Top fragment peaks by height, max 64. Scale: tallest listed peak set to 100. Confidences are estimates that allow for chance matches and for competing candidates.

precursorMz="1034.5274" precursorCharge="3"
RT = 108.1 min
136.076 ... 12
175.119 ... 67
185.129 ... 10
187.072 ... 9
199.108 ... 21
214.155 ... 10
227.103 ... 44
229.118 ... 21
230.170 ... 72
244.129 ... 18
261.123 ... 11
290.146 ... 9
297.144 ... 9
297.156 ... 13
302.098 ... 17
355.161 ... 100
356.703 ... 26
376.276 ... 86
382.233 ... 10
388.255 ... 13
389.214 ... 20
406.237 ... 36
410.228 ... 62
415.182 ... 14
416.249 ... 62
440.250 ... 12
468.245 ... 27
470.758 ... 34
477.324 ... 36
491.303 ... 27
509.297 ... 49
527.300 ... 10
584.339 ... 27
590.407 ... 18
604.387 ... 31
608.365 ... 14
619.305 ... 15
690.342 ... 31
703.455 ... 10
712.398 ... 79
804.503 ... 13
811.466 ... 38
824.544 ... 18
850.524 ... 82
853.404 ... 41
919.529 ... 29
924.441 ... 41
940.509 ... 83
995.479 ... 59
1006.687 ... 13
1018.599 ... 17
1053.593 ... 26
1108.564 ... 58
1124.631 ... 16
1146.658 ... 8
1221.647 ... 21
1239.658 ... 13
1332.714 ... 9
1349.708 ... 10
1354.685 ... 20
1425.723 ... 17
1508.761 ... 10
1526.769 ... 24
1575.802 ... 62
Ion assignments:
* 355.16 = internal PEQ
* 940.51 = b6
* 712.40 = b4
* 230.17 = cleaved tag
* 175.12 = y1
* 416.25 = b1
* 1575.80 = y14
* 995.48 = y9
* 1108.56 = y10
* 227.10 = internal PE
* 924.44 = y8
* 853.40 = y7
* 811.47 = b5
* 690.34 = y6
* 468.25 = internal PEQI
* 584.34 = b3
* 1053.59 = b7
* 1526.77 = b12
* 199.11 = internal TP
* 229.12 = internal VE
* 1221.65 = y11
* 1354.69 = b10
* 389.21 = y3
* 1425.72 = b11
* 302.10 = internal ADD
* 1124.63 = b8
* 619.31 = y5
* 415.18 = internal LADD
* 388.26 = a1
* 1239.66 = b9
* 297.16 = internal PAQ
* 136.08 = imm. Y
* 1508.76 = b12-H2O
* 1349.71 = y12
* 185.13 = internal LA
* 187.07 = internal AD
* 290.15 = y2
Best match: [+229.1629]-WPAQVELADDATPEQILAAYATEVDR [near certain, 99%]
Molecular formula: C135[13C]4H214N33[15N]O46; Monoisotopic mass: 3100.5556 Da; Matched intensity: 64%; Residues the ladder does not order: P2-A3, P13-E14, T22-E23

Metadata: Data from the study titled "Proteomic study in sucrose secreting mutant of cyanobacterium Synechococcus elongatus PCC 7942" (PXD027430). The sample analysed here came from Synechococcus elongatus PCC 7942 = FACHB-805. Protein pellets digested with trypsin in ammonium bicarbonate/trifluoroethanol after TCEP/iodoacetamide; C18 StageTip cleanup; TMT labelling, pooled, SepPak cleanup; nanoLC C18 125 min gradient; Q Exactive HF-X, top-10 HCD. Cleavage enzyme: trypsin.